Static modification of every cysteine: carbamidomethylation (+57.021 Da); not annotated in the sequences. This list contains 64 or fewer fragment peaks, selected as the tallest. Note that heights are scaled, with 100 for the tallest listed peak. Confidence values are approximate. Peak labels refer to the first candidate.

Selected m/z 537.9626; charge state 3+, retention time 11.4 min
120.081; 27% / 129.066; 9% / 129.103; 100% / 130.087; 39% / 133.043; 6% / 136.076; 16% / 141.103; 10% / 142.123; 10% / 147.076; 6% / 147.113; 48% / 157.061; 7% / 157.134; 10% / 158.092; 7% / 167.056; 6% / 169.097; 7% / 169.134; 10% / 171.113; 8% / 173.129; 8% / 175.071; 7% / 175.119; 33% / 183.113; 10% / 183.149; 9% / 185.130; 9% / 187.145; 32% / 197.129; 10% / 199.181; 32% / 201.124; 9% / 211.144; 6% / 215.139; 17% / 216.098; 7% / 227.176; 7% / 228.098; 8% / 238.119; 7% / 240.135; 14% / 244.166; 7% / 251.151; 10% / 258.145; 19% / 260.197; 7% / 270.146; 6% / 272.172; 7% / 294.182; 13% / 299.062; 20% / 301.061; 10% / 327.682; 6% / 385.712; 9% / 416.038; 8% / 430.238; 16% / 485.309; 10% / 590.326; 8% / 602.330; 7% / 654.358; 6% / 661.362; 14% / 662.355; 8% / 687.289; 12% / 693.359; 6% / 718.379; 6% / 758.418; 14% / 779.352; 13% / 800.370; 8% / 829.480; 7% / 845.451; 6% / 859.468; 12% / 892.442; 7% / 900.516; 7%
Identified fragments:
| m/z | ion |
|---|---|
| 147.113 | y1 |
| 485.309 | y4 |
| 693.359 | y13^2+ |
| 227.176 | b2 |
| 129.103 | y1-18 |
| 130.087 | y1-17 |
| 258.145 | y2-17 |
| 199.181 | a2 |
ID: LLNTGEGNKEAPLQK, 0.60

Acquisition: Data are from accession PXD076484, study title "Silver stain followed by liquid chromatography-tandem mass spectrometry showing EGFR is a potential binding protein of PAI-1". Organism(s): Homo sapiens. The sample: strain: Panc-1; material: pancreatic ductal adenocarcinoma cells; treatment: pull-down with bait Flag-PAI-1; extract: anti-Flag immunoprecipitate. Proteolysis: trypsin. Spectra were acquired by HCD fragmentation; the instrument was Q Exactive Plus.